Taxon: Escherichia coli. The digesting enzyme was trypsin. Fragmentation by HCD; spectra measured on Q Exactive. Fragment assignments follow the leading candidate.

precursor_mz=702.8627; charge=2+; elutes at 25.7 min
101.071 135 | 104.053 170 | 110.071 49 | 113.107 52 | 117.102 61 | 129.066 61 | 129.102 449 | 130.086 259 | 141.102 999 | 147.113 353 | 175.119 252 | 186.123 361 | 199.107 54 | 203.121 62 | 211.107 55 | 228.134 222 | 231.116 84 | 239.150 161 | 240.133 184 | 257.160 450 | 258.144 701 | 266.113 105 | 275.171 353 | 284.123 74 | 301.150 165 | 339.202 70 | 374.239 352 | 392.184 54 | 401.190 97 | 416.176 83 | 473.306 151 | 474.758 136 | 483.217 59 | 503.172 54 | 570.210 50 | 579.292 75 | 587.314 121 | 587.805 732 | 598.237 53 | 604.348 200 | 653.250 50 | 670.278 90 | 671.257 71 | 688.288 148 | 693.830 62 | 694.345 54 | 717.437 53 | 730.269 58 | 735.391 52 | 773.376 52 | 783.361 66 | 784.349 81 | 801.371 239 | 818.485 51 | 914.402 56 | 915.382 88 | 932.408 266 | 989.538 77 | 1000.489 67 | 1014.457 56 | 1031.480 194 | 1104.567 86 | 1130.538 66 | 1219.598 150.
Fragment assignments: {"y1 +K": 147.113, "y2 +Q": 275.171, "y3 +V": 374.239, "y4 +V": 473.306, "y5 +M": 604.348, "y6 +I": 717.437, "y7 +T": 818.485, "y9 +GN": 989.538, "y10 +D": 1104.567, "y11 +D": 1219.598, "b1 +[+57.0215]-K": 186.123, "b2 +D": 301.150, "b3 +D": 416.176, "b6 +GNT": 688.288, "b7 +I": 801.371, "b7^2": 401.190, "b8 +M": 932.408, "b9 +V": 1031.480, "y1-18": 129.102, "y1-17": 130.086, "y2-18": 257.160, "y2-17": 258.144, "b2-17": 284.123, "b5-17": 570.210, "b6-18": 670.278, "b6-17": 671.257, "b7-18": 783.361, "b7-17": 784.349, "b7-18^2": 392.184, "b8-18": 914.402, "b8-17": 915.382, "b9-17": 1014.457, "a7": 773.376, "parent-17^2": 694.345, "internal MV-28": 203.121, "internal VQ": 228.134, "internal MV": 231.116, "imm Q": 101.071, "imm M": 104.053}
Peptide: [+57.0215]-KDDGNTIMVVQK
Reliability: 70%
Competing matches: K[+57.0215]DDGNTIMVVQK (20%)
Organism: Escherichia coli
Precursor neutral mass: 1403.711 Da